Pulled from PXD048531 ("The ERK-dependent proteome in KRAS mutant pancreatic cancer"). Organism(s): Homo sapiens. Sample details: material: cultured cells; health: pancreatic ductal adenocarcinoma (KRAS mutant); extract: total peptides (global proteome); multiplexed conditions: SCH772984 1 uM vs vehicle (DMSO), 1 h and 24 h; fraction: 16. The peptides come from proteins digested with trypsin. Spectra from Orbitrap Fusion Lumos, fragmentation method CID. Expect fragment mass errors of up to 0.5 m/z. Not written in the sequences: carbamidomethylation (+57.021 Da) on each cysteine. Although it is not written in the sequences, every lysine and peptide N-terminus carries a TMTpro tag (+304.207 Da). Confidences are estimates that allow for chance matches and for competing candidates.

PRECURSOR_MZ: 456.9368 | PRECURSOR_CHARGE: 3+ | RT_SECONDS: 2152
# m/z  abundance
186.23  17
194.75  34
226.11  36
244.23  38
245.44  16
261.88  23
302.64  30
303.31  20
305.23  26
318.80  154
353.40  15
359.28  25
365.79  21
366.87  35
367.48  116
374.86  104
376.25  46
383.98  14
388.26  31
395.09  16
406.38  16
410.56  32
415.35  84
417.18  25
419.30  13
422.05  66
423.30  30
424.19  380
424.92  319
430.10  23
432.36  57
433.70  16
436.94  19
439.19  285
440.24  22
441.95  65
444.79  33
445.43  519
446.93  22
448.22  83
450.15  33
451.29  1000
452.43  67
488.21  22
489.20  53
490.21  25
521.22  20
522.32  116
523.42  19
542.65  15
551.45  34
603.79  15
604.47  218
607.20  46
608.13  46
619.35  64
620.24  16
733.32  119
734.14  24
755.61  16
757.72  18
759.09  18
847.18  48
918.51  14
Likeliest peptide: ALDENAK (prob. 0.99)
Chemical formula: C47[13C]14H103N11[15N]4O19
Share of listed intensity explained: 50%
Backbone bonds with an ion: 6 of 6
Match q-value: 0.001
Source protein: Shootin-1 (SHTN1, A0MZ66)
Residues: 265-271
Species: Homo sapiens
Precursor neutral mass: 1367.789 Da
Residues the ladder does not order: none
Peak assignments:
318.80,y3^2
367.48,b4^2
376.25,b1
415.35,b5-H2O^2
424.19,b5^2
451.29,y1
452.43,y1 isotope
489.20,b2
522.32,y2
523.42,y2 isotope
604.47,b3
619.35,y3-NH3
620.24,y3-NH3 isotope
733.32,b4
734.14,b4 isotope